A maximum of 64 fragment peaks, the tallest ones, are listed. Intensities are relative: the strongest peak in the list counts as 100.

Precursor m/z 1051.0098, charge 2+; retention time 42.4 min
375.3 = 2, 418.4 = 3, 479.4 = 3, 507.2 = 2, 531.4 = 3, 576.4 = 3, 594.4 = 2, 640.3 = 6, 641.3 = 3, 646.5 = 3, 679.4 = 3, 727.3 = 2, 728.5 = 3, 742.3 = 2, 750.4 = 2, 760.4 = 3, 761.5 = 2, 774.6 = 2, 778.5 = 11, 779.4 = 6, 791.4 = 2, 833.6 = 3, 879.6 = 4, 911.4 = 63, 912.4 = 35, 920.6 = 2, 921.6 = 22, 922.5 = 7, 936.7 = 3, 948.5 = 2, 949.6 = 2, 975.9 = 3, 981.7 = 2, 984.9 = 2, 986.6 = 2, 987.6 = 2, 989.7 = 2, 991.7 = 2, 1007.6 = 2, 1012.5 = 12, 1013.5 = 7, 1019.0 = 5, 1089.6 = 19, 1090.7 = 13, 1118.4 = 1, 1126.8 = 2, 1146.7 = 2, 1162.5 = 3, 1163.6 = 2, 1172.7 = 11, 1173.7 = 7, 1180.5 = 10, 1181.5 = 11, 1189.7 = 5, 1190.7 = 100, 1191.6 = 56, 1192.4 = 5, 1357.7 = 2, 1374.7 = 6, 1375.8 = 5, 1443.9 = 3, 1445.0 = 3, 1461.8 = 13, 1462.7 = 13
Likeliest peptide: [+304.2054]-ILDQM[+15.9949]PATPSSPM[+15.9949]YVD, high
Formula: C84[13C]7H145N20[15N]O31S2
Monoisotopic mass: 2100.0062 Da
Error: -0.5 ppm
Matched intensity: 79%
Ion assignments:
- 640.3: y5
- 727.3: y6
- 911.4: y8
- 1012.5: y9
- 1180.5: y11
- 418.4: b1
- 531.4: b2
- 646.5: b3
- 921.6: b5
- 1089.6: b7
- 1190.7: b8
- 1374.7: b10
- 1461.8: b11
- 1162.5: y11-18
- 1172.7: b8-18
- 1357.7: b10-17
- 1443.9: b11-18
- 641.3: y5+i
- 912.4: y8+i
- 922.5: b5+i
- 1013.5: y9+i
- 1090.7: b7+i
- 1163.6: y11-18+i
- 1191.6: b8+i
- 1375.8: b10+i
- 1445.0: b11-18+i
- 1462.7: b11+i

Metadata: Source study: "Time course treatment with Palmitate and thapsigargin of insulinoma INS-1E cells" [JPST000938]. The biological material was derived from Rattus rattus. Experimental condition: material: INS-1E insulinoma cells; strain: INS-1E. Enzyme used for proteolysis: trypsin. Acquisition: CID on LTQ Orbitrap Velos. Fragment m/z values are accurate only to about 0.5.